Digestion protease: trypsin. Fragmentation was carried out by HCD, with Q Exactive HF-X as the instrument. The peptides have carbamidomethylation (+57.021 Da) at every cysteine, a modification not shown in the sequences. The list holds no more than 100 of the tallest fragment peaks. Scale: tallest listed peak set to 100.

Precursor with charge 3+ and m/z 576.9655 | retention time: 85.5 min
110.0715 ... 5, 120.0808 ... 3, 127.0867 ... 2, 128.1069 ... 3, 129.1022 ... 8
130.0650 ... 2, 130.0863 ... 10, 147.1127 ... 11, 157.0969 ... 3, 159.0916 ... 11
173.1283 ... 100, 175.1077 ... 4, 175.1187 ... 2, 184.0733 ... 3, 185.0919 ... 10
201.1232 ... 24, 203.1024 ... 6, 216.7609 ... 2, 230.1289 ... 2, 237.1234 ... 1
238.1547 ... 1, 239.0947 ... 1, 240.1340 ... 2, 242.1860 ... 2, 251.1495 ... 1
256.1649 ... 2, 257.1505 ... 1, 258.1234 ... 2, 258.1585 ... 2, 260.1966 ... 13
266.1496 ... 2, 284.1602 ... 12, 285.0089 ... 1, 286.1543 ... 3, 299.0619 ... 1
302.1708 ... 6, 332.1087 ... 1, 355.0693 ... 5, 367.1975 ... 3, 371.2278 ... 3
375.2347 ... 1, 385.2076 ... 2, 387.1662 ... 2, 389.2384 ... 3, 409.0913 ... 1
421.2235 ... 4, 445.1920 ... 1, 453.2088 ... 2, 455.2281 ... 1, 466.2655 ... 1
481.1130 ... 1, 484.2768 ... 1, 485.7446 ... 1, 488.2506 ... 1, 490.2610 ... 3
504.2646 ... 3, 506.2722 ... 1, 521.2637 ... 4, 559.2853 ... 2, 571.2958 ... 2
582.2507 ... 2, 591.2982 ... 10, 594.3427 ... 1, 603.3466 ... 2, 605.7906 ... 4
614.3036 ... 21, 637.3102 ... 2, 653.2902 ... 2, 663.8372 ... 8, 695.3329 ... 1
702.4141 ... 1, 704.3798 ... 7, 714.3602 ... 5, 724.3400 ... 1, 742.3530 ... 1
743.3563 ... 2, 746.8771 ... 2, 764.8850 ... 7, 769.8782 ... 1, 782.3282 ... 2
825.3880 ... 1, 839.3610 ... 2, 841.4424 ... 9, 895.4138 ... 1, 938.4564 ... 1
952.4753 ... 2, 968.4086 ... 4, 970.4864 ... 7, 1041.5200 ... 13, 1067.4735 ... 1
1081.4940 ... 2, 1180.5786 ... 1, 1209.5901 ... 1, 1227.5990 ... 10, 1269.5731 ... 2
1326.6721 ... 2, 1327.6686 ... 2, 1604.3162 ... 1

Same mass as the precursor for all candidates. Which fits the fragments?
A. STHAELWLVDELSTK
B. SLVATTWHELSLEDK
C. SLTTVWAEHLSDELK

C.

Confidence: 99%
Peak annotations: 110.0715: imm H; 129.1022: y1-H2O; 130.0863: y1-NH3; 147.1127: y1; 159.0916: imm W; 173.1283: a2; 175.1077: internal TT-CO; 185.0919: internal TT-H2O; 201.1232: b2; 203.1024: internal TT; 230.1289: internal WA-CO; 242.1860: y2-H2O; 251.1495: internal HL; 258.1234: internal WA; 258.1585: internal VW-CO; 260.1966: y2; 284.1602: b3-H2O; 286.1543: internal VW; 302.1708: b3; 332.1087: internal SDE; 371.2278: y3-H2O; 385.2076: b4-H2O; 387.1662: internal WAE; 389.2384: y3; 421.2235: y7++; 445.1920: internal LSDE; 453.2088: internal HLSD; 484.2768: b5-H2O; 485.7446: y8++; 488.2506: internal TTVW; 504.2646: y4; 521.2637: y9++; 591.2982: y5; 605.7906: y10-NH3++; 614.3036: y10++; 663.8372: y11++; 704.3798: y6; 714.3602: y12++; 764.8850: y13++; 841.4424: y7; 952.4753: y8-H2O; 970.4864: y8; 1041.5200: y9; 1209.5901: y10-H2O; 1227.5990: y10; 1326.6721: y11; 1327.6686: y11 M+1
Apparently also in the isolation window: SFEAHGIPSVVLDSLR (3+, m/z 576.31): 175.1187: y1; 375.2347: y3; 490.2610: y4; 603.3466: y5; 702.4141: y6; 742.3530: b7